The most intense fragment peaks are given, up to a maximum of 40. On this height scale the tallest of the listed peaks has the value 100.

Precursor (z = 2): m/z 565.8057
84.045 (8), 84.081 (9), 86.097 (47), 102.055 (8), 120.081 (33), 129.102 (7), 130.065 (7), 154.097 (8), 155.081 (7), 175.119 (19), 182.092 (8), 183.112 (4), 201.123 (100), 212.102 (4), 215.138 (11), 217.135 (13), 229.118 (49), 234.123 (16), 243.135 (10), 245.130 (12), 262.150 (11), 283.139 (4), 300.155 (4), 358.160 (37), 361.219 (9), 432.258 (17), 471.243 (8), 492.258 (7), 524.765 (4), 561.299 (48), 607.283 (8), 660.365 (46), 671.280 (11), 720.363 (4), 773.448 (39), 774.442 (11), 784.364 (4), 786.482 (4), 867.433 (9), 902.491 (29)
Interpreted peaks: 175.12 y1+ +R, 262.15 y2+ +S, 361.22 y3+ +V, 432.26 y4+ +A, 561.30 y5+ +E, 660.37 y6+ +V, 773.45 y7+ +L, 902.49 y8+ +E, 229.12 b2+ +DL, 358.16 b3+ +E, 471.24 b4+ +L, 201.12 a2+, 215.14 internal LE-CO, 243.14 internal LE, 300.16 internal VEA, 84.05 immonium E-H2O, 86.10 immonium L/I, 102.06 immonium E
Proposed peptides:
* DLELVEAVSR [very strong]
Mass error: -0.9 ppm
Bond coverage: 8 of 9
Precursor neutral mass: 1129.597 Da
Order not shown by the fragments: D1-L2

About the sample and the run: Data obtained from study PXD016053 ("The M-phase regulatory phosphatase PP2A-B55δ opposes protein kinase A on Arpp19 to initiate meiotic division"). Species sampled: Xenopus laevis. The enzyme used for digestion was trypsin. Acquired on Q Exactive Plus.